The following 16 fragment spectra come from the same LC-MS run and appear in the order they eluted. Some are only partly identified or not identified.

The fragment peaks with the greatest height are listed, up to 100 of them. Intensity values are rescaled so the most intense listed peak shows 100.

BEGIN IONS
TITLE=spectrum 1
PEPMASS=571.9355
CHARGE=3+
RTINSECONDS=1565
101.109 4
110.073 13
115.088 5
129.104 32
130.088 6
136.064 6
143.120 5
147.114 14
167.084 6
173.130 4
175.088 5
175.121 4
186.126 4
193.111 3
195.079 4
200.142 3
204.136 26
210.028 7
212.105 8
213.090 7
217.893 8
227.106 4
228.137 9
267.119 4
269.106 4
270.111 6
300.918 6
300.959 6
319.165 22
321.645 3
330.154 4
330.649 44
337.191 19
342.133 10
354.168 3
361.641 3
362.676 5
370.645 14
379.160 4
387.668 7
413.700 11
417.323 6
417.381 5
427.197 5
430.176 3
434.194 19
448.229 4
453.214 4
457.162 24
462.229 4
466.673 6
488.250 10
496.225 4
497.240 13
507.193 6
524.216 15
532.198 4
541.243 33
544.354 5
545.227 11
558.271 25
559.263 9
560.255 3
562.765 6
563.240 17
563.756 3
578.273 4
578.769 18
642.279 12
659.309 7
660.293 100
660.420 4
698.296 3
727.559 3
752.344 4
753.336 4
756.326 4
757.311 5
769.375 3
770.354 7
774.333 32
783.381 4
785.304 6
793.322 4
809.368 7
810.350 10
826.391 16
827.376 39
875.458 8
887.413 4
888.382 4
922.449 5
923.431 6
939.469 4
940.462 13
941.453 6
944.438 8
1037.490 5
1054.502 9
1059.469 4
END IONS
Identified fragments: no assignments
Possible identities: no confident match

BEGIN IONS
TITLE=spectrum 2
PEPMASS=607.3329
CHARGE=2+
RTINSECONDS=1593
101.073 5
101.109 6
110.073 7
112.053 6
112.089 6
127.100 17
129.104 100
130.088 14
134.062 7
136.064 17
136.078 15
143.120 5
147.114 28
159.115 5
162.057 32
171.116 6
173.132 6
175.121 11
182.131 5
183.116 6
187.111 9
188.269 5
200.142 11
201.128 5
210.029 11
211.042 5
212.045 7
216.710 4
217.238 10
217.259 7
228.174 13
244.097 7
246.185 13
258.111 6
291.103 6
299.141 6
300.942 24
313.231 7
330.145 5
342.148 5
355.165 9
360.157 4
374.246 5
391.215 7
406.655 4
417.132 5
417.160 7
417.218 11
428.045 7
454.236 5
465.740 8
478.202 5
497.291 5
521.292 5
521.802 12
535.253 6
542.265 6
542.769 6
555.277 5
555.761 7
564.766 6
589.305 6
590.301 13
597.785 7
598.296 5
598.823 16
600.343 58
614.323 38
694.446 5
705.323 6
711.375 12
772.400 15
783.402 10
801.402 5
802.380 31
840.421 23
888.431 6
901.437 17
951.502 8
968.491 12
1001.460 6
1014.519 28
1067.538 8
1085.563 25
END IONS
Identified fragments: no assignments
Possible identities: no reliable match

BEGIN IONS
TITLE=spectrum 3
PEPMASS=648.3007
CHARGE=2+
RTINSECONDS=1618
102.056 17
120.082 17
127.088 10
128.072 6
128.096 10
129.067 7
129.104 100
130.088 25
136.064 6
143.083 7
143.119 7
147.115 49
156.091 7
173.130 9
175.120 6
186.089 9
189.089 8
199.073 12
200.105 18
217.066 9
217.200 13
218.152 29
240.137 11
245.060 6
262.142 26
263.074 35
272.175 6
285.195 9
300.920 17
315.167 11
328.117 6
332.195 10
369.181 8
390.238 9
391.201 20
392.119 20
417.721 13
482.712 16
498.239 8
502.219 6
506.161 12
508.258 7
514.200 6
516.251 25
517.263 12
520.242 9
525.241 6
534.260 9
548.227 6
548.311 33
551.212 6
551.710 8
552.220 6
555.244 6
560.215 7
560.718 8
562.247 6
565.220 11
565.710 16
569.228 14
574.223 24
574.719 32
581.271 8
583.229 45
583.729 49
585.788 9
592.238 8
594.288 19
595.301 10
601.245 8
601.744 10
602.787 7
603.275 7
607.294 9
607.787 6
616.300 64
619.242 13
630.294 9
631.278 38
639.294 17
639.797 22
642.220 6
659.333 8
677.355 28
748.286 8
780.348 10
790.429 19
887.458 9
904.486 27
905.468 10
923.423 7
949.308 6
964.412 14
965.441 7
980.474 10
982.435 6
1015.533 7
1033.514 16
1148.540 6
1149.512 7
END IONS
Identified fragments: no assignments
Possible identities: no confident match

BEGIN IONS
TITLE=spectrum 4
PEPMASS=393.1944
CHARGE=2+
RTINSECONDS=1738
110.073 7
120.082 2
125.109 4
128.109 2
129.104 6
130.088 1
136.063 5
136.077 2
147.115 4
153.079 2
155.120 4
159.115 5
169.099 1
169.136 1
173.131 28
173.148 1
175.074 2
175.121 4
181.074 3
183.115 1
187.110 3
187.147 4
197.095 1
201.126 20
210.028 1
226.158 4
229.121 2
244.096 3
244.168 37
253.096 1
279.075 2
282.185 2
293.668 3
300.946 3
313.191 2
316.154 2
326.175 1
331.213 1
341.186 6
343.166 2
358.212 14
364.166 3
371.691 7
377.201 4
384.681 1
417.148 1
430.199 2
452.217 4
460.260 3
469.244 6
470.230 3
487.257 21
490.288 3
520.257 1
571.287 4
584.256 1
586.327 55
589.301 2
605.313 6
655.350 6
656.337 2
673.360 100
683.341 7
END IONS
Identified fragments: no assignments
Possible identities: unassigned

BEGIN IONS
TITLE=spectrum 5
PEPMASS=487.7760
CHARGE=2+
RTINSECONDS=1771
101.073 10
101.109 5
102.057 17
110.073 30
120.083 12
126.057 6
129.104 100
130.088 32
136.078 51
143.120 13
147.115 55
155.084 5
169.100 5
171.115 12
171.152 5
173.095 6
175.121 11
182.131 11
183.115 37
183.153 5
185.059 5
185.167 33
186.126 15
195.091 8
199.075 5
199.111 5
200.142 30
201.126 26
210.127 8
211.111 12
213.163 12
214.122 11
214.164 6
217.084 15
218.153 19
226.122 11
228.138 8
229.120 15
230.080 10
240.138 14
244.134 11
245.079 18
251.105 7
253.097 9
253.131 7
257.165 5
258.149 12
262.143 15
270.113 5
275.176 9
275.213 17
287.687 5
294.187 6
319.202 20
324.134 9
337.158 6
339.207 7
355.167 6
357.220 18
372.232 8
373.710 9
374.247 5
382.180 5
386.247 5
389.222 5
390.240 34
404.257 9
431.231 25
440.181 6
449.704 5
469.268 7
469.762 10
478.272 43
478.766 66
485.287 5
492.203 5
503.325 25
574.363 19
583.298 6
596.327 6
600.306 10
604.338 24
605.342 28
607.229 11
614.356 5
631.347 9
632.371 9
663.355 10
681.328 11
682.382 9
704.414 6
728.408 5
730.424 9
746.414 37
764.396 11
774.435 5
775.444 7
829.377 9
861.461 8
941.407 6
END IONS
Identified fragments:
* 478.766 = parent-H2O++
* 746.414 = y6
* 201.126 = a2
* 503.325 = y4
* 357.220 = y3-H2O
* 102.057 = a1
* 229.120 = b2
* 211.111 = b2-H2O
* 175.121 = y1
* 600.306 = b5
* 632.371 = y5
* 373.710 = y6++
* 614.356 = y5-H2O
* 728.408 = y6-H2O
Possible identities: {"EVNEKSLR": "60%", "none of these": "40%"}

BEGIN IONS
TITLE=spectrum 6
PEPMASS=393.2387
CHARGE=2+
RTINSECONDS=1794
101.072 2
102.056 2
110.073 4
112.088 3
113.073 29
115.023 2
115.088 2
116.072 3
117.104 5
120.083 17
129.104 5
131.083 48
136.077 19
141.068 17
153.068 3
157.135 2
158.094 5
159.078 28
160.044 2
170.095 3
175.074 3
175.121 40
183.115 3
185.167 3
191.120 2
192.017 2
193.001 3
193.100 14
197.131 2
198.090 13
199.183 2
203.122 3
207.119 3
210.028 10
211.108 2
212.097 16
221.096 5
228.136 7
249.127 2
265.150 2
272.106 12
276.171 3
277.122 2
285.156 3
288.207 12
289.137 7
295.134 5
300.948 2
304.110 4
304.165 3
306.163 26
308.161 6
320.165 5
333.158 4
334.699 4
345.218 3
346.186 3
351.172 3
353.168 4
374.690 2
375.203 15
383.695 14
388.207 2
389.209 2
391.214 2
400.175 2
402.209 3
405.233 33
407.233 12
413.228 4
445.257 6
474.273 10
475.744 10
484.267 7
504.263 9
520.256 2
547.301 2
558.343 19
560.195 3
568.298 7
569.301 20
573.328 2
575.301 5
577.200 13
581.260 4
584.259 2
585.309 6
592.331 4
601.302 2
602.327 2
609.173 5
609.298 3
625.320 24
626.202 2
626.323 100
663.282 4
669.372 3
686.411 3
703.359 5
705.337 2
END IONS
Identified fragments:
* 175.121 = y1
* 558.343 = y5
* 228.136 = b2
* 445.257 = y4
* 158.094 = y1-NH3
* 686.411 = y6
* 346.186 = y3
* 669.372 = y6-NH3
* 112.088 = immonium R-NH3
* 101.072 = immonium Q
* 211.108 = b2-NH3
Possible identities: {"VQLVNGR": "55%", "none of these": "45%"}
Probable second peptide in the scan: ARFEAQVAER (3+), giving y2 304.165, y3 375.203, y4 474.273, b4 504.263, b5 575.301, b6 703.359

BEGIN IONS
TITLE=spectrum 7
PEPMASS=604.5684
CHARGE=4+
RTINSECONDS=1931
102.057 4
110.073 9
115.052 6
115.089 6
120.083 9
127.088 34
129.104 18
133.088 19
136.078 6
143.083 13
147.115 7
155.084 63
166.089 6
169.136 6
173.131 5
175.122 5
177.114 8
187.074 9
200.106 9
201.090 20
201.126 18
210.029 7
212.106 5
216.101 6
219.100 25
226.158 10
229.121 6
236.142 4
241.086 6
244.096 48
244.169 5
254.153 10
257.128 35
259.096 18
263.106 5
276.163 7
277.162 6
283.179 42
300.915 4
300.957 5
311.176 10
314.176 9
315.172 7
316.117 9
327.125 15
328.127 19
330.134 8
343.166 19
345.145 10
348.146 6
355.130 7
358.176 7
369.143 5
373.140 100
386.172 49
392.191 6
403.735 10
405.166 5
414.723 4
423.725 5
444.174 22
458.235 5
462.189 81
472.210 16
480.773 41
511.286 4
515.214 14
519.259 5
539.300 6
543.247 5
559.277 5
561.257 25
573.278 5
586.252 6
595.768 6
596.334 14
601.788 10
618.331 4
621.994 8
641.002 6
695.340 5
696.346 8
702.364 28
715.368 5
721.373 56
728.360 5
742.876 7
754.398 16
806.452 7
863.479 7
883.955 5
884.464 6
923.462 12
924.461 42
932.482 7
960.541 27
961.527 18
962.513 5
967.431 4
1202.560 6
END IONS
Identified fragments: no assignments
Possible identities: unidentified

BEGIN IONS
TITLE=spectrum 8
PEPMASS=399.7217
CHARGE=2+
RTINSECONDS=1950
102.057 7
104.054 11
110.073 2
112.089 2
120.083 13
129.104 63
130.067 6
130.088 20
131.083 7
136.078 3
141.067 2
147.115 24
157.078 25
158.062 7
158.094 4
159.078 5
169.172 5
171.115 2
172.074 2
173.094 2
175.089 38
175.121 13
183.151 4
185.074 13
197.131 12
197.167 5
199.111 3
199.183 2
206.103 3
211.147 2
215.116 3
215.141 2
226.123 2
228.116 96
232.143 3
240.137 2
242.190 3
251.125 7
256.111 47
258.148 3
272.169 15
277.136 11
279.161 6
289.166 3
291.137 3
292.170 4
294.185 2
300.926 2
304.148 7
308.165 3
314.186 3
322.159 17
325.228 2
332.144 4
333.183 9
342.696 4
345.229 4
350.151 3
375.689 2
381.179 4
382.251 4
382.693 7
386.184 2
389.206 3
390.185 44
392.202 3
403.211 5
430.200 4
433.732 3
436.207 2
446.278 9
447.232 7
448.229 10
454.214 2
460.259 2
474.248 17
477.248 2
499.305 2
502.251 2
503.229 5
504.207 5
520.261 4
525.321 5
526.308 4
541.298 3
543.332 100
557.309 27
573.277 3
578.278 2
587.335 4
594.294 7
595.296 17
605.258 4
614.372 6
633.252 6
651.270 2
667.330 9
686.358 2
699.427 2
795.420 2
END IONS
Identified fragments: no assignments
Possible identities: none found

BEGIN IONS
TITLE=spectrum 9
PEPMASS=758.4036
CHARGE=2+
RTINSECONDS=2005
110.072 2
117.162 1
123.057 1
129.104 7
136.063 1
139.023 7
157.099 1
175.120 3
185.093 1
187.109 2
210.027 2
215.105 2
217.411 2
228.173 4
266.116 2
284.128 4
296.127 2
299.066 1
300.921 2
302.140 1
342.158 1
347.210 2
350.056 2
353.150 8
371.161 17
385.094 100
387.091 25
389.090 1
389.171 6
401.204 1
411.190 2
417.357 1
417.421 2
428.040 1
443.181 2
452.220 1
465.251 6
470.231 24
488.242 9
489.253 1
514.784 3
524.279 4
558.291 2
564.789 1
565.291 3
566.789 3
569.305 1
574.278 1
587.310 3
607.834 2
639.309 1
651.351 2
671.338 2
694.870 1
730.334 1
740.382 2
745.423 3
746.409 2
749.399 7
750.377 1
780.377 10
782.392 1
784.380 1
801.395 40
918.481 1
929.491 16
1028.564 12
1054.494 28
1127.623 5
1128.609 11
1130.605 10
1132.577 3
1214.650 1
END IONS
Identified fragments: no assignments
Possible identities: none found

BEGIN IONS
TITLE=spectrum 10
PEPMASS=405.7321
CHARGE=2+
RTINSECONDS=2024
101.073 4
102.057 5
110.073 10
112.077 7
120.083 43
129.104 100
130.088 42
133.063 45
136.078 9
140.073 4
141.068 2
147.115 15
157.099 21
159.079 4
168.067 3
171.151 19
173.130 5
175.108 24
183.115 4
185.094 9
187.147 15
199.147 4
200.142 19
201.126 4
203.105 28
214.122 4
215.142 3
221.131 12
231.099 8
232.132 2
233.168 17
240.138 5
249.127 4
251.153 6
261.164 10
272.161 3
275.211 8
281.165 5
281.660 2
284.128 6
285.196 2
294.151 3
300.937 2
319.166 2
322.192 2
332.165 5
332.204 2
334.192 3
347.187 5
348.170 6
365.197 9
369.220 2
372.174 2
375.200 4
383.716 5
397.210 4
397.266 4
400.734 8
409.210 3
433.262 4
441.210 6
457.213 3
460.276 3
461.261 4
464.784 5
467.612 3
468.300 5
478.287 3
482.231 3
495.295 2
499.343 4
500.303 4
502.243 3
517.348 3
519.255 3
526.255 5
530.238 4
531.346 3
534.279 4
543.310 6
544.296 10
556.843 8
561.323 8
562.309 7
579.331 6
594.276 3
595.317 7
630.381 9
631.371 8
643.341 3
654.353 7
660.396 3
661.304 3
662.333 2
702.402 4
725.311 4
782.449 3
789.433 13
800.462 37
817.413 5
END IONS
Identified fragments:
* 133.063 = y1
* 200.142 = a2
* 110.073 = immonium H
* 365.197 = b3
* 561.323 = b5-H2O
* 562.309 = b5-NH3
* 348.170 = b3-NH3
* 579.331 = b5
* 281.165 = b5-H2O++
* 347.187 = b3-H2O
* 461.261 = b4-NH3
* 101.073 = a1
* 214.122 = y2-H2O
* 478.287 = b4
* 660.396 = b6-H2O
* 460.276 = b4-H2O
* 232.132 = y2
* 281.660 = b5-NH3++
Possible identities: {"QVHITVN": "45%", "none of these": "55%"}

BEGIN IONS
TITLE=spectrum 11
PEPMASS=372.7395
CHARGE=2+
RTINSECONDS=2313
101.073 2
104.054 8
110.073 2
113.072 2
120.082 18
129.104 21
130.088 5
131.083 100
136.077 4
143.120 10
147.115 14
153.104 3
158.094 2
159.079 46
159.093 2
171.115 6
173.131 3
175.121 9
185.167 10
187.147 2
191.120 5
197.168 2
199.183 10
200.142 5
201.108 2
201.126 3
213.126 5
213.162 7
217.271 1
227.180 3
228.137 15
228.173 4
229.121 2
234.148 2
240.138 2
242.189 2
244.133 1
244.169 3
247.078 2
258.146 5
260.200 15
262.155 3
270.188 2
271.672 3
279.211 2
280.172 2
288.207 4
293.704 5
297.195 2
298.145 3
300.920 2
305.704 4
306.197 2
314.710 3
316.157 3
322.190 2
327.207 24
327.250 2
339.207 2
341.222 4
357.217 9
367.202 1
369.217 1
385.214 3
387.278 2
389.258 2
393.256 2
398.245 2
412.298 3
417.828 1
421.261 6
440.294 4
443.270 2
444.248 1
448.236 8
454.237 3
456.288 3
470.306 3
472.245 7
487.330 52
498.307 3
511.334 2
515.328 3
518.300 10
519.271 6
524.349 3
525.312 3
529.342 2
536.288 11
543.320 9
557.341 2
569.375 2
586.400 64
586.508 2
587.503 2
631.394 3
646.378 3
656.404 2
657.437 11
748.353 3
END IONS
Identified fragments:
* 131.083 = a2
* 586.400 = y5
* 487.330 = y4
* 159.079 = b2
* 327.207 = internal VLN
* 129.104 = y1-H2O
* 260.200 = y2
* 228.137 = internal LN
* 147.115 = y1
* 657.437 = y6
* 143.120 = internal AV-CO
* 185.167 = internal VL-CO
* 357.217 = y3-NH3
* 213.162 = internal VL
* 171.115 = internal AV
* 200.142 = internal LN-CO
* 258.146 = b3
* 293.704 = y5++
* 130.088 = y1-NH3
* 440.294 = internal VLNL
* 341.222 = internal LNL
* 244.169 = y4++
* 470.306 = y4-NH3
* 569.375 = y5-NH3
* 242.189 = y2-H2O
* 240.138 = b3-H2O
* 398.245 = internal AVLN
Possible identities: {"SAVLNLK": "25%", "SAVLNIK": "25%", "none of these": "50%"}
These differ only by I and L, which have the same mass.

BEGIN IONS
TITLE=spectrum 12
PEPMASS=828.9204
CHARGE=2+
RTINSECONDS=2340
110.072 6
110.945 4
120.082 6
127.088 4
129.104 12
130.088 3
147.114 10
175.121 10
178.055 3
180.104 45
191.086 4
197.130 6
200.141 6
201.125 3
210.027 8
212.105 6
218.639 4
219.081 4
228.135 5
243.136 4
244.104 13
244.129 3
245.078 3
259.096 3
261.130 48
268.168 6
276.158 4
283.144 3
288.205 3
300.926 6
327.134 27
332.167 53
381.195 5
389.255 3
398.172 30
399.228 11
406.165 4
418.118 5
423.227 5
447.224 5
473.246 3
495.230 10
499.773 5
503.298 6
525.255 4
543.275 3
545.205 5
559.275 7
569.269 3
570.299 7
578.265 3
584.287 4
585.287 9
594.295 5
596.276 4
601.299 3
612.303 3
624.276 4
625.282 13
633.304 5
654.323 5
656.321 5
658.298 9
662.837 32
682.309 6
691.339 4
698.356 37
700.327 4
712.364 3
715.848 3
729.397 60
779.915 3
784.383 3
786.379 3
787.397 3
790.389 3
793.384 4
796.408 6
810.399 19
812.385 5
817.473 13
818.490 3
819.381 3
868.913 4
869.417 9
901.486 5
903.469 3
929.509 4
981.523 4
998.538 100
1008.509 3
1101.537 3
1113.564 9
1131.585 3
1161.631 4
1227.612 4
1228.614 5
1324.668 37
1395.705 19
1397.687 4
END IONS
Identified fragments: no assignments
Possible identities: no reliable match

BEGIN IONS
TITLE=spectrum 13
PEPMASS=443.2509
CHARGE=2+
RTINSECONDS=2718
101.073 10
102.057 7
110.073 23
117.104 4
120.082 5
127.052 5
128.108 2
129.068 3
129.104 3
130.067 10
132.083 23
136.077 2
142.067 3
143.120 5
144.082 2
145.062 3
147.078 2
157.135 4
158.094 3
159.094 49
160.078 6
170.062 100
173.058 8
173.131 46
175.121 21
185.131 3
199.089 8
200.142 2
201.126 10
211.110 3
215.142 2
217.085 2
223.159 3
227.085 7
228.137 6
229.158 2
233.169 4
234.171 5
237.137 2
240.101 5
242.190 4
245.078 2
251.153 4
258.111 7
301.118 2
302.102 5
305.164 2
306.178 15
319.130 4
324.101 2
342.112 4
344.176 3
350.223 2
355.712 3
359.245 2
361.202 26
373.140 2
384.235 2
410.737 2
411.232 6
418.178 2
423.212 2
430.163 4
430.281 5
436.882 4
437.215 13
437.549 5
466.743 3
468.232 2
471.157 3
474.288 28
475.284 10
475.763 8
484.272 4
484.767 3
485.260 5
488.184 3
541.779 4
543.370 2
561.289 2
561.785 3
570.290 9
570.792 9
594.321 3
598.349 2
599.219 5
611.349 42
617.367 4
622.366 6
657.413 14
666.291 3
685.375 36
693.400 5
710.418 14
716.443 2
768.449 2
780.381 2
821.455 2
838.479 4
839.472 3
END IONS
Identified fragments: no assignments
Possible identities: none found

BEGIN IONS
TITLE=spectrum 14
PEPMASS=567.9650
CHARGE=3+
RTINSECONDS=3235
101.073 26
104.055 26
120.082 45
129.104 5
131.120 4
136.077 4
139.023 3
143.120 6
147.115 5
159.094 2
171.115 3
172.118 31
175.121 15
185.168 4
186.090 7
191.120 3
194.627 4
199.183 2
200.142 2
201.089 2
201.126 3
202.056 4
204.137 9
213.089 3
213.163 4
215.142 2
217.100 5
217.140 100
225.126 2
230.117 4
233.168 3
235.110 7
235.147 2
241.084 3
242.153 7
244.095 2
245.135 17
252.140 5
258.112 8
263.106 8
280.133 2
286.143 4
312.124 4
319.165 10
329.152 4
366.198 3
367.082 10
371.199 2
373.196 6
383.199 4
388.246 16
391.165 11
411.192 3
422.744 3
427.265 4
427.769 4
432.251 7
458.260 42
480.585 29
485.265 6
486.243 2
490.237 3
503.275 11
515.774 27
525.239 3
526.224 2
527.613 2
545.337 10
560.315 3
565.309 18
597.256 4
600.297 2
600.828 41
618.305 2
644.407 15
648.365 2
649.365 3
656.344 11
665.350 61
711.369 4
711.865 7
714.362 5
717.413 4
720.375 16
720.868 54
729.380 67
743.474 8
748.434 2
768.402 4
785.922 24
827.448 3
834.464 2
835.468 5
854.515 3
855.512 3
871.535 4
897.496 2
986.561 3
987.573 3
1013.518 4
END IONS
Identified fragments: no assignments
Possible identities: none found

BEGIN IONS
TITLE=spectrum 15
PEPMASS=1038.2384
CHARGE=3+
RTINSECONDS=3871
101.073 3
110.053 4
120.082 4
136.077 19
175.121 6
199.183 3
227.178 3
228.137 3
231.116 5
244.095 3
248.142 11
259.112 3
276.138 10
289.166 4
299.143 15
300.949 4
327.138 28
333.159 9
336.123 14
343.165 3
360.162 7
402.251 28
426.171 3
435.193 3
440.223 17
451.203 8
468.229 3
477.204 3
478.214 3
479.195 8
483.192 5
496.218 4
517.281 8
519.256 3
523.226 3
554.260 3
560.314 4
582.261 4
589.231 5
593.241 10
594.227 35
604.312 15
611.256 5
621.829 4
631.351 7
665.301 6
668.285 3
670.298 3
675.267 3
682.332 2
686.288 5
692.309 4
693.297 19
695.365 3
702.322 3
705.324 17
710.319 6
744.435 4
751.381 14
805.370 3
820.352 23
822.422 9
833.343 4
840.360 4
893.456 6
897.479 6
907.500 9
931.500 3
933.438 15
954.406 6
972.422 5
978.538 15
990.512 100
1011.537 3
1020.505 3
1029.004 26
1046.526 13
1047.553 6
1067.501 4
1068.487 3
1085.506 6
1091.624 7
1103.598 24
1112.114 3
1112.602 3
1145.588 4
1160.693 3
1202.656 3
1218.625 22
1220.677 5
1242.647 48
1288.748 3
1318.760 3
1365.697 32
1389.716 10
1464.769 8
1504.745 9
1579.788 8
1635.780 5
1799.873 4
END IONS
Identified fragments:
* 1103.598 = b20++
* 136.077 = immonium Y
* 978.538 = y9
* 907.500 = y8
* 1091.624 = y10
* 631.351 = y6
* 744.435 = y7
* 560.314 = y5
* 120.082 = immonium F
* 227.178 = b2
* 199.183 = a2
* 931.500 = b9-NH3
* 1318.760 = y12
* 1202.656 = y11-NH3
* 101.073 = immonium Q
* 1288.748 = b12
* 1160.693 = b11
* 1011.537 = b18++
Possible identities: {"LLAQQVGTHVLQDFDEVQIAYLANDALK": "60%", "LLAQQVGTHVLQDFNEVQIAYLANDALK selected as M+1": "30%"}
The fragments do not clearly separate these candidates.

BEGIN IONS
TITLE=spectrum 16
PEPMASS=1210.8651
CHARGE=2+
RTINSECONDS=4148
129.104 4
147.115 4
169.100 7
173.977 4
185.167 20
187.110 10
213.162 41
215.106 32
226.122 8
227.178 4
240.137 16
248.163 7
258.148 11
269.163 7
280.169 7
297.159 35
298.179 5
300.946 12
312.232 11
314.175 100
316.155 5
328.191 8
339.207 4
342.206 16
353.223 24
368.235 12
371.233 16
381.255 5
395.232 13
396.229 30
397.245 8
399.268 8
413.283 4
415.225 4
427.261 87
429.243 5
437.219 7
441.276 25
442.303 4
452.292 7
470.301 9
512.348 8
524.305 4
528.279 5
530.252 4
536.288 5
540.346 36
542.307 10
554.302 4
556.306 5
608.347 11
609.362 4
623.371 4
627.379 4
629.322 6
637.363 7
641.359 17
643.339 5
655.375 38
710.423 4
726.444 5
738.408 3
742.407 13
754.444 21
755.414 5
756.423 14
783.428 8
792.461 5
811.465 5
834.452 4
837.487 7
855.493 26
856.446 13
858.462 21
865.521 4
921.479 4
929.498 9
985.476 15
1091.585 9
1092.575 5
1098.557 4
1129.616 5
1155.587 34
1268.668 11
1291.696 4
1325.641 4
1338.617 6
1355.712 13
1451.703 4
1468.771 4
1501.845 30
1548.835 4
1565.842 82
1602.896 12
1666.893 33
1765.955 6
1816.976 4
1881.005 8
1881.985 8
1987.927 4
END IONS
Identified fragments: no assignments
Possible identities: no confident match

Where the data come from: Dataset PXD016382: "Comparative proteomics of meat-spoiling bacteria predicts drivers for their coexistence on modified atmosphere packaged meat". Sample details: material: bacterial cells; medium: meat simulation medium; time: exponential growth phase. Protein digestion was performed with trypsin. Peptides were fragmented with HCD and the spectra were recorded on Q Exactive HF-X.